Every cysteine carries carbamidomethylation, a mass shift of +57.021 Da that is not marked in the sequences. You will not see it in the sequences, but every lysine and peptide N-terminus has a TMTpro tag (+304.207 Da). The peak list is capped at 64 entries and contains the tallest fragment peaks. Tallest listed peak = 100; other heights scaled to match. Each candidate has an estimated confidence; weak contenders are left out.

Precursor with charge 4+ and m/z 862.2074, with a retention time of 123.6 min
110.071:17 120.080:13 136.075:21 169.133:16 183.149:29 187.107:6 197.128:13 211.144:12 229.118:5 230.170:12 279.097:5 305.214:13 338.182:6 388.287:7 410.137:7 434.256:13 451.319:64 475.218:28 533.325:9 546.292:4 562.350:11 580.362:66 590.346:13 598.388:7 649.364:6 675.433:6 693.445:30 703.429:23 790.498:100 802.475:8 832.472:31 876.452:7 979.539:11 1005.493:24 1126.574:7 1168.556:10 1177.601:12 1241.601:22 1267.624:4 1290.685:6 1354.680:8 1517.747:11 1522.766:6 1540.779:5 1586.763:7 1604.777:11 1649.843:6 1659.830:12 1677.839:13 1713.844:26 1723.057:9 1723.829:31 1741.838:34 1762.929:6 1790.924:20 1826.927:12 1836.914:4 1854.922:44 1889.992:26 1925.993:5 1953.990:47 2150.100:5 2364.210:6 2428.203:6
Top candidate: EVGIEFM[+15.9949]DLYSHLVPVYDVEPLEK
How sure: secure, 99%
Modifications: oxidation on M7
Chemical formula: C147[13C]14H247N29[15N]4O47S
Mass error: -0.6 ppm
Matched intensity: 87%
Cleavages seen: 20 of 23
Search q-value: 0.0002
Protein's organism: Mus musculus
Neutral mass: 3444.800 Da
Order taken from the database: P15-V16, Y17-D18, V19-E20
Annotation: [(451.319, "y1"), (580.362, "y2"), (693.445, "y3"), (790.498, "y4"), (434.256, "b1"), (533.325, "b2"), (590.346, "b3"), (703.429, "b4"), (832.472, "b5"), (979.539, "b6"), (1126.574, "b7"), (1241.601, "b8"), (1354.680, "b9"), (1517.747, "b10"), (1604.777, "b11"), (1741.838, "b12"), (1854.922, "b13"), (1953.990, "b14"), (2150.100, "b16"), (2428.203, "b18"), (675.433, "y3-H2O"), (1177.601, "b8-CH4SO"), (1290.685, "b9-CH4SO"), (1540.779, "b11-CH4SO"), (1586.763, "b11-H2O"), (1677.839, "b12-CH4SO"), (1723.829, "b12-H2O"), (1790.924, "b13-CH4SO"), (1836.914, "b13-H2O"), (1889.992, "b14-CH4SO"), (2364.210, "b18-CH4SO"), (562.350, "a3"), (1713.844, "a12"), (1826.927, "a13"), (1925.993, "a14"), (169.133, "int. VP-CO"), (183.149, "int. PL-CO"), (197.128, "int. VP"), (211.144, "int. PL"), (229.118, "int. DL"), (279.097, "int. YD"), (338.182, "int. SHL"), (410.137, "int. FM[+15.9949]D"), (475.218, "int. PVYD"), (110.071, "immonium H"), (120.080, "immonium F"), (136.075, "immonium Y"), (305.214, "intact tag")]

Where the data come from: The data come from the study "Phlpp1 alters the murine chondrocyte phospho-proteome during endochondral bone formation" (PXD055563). The sample was obtained from Mus musculus. Sample details: material: chondrocytes; extract: total protein (unenriched); fraction: 03. Digestion enzyme: trypsin. MS/MS acquired on Orbitrap Fusion Lumos.